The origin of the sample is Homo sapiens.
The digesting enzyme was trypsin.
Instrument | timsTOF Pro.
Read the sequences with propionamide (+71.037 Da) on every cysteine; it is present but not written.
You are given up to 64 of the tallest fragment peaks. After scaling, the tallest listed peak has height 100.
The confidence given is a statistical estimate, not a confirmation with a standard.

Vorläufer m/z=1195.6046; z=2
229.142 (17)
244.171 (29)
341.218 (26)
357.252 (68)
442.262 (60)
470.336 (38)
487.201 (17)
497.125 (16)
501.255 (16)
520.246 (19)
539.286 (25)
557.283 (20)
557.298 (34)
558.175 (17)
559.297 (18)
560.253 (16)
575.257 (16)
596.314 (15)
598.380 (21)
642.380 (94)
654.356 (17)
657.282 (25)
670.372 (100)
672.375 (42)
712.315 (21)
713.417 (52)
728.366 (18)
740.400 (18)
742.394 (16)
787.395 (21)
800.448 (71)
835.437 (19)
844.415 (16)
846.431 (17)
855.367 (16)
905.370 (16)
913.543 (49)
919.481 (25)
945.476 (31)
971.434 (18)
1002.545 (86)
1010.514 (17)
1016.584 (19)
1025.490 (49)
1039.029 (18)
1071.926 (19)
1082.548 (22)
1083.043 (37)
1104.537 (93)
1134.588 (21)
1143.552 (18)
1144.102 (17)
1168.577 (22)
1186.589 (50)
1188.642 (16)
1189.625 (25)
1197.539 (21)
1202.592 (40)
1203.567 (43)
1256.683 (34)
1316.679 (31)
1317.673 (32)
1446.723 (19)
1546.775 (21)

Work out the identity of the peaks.
357.25 -> y3+ +LPK, 470.34 -> y4+ +L, 713.42 -> y6+ +DQ, 800.45 -> y7+ +S, 913.54 -> y8+ +L, 1188.64 -> y10+ +CT, 1316.68 -> y11+ +Q, 1546.78 -> y13+ +TE, 1025.49 -> y17++, 341.22 -> b3+ +NLI, 442.26 -> b4+ +T, 557.30 -> b5+ +D, 670.37 -> b6+ +I, 844.42 -> b7+ +C, 945.48 -> b8+ +T, 1202.59 -> b10+ +EQ, 539.29 -> b5-H2O+, 642.38 -> a6+, 1186.59 -> p-H2O++, 1317.67 -> y11+ isotope

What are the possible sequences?
NLITDICTEQCTLSDQLLPK (very high, 99%)

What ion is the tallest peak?
The peak at m/z 670.372 is the ion b6+, which here means the first 6 residues (NLITDI), charge 1+.

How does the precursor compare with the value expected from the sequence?
The m/z calculates to 1195.6007, so the error is +3.2 ppm.